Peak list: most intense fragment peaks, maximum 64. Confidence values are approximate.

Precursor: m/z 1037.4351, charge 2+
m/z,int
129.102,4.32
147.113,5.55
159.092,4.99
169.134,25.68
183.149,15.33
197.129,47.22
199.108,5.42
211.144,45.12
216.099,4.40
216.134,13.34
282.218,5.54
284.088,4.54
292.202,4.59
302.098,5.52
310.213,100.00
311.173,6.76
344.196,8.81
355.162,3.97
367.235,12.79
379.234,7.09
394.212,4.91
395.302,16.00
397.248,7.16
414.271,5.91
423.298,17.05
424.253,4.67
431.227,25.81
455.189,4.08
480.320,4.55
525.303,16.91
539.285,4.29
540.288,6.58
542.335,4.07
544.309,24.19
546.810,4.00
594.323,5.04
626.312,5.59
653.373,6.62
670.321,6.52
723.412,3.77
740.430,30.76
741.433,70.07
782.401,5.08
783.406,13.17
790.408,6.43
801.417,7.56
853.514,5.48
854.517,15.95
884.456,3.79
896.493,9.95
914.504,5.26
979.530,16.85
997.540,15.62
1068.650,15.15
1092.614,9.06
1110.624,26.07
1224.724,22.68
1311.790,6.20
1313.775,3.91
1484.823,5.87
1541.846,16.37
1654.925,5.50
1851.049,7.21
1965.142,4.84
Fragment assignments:
- y1, 147.113
- b3, 302.098
- y1-H2O, 129.102
- b3-H2O, 284.088
- Imm-W, 159.092
Likeliest peptide: EGDVWIC[Carbamidomethyl]M[Oxidation]EVMDMSLDK - 0.20; EGDVWIC[Carbamidomethyl]MEVMDM[Oxidation]SLDK - 0.20; EGDVWIC[Carbamidomethyl]MEVM[Oxidation]DMSLDK - 0.20
Observed mass: 2072.856 Da

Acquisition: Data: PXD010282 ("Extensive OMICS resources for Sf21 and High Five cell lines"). Species listed for the study: Spodoptera frugiperda and Trichoplusia ni. Sample conditions: strain: Sf21; material: cells; extract: tryptic peptides, high pH reversed-phase prefractionated; method: MaxQuant Andromeda peak list, HCD FTMS. Enzyme: trypsin. Peaks come from MaxQuant's processed lists, in which most multiply charged fragments are given as 1+.